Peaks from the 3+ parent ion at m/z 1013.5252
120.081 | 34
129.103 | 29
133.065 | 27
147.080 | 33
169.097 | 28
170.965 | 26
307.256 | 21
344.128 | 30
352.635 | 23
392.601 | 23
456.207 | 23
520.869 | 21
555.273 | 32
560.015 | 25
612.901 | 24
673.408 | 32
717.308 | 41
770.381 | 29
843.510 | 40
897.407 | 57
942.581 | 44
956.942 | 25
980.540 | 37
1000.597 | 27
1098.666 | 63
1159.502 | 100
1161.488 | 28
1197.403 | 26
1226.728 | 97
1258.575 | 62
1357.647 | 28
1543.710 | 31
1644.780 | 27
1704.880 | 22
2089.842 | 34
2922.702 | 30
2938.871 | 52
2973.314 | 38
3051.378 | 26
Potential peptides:
1. KGNIFIGIVGVQPATGEVVFDSFQDSASR | good, 90%
Modified residues: none
Formula: C136H212N36O43
Share of listed intensity explained: 46%
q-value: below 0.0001
From protein: DNA mismatch repair protein Msh3 (MSH3, P20585)
Residues: 383-411
Assigned peaks:
m/z 120.081: imm. F
m/z 169.097: b(2)-NH3
m/z 673.408: b(6)
m/z 843.510: b(8)
m/z 897.407: y(8)
m/z 942.581: b(9)
m/z 1098.666: b(11)
m/z 1159.502: y(10)
m/z 1226.728: b(12)
m/z 1258.575: y(11)
m/z 1357.647: y(12)
m/z 1543.710: y(14)
m/z 1644.780: y(15)

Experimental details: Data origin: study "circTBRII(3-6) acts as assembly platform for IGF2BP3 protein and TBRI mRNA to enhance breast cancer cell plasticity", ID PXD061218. The analysed material came from Homo sapiens. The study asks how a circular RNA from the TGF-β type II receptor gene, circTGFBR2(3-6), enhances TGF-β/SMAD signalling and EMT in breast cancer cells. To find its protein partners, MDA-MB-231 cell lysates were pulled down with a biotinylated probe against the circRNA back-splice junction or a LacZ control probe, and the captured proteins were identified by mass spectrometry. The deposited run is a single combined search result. Conditions of this sample: strain: MDA-MB-231; material: cell lysate; extract: RNA pull-down with biotinylated antisense probe, on-bead tryptic digest. Digestion of the proteins employed trypsin. Acquisition details: instrument Orbitrap Exploris 480, fragmentation HCD.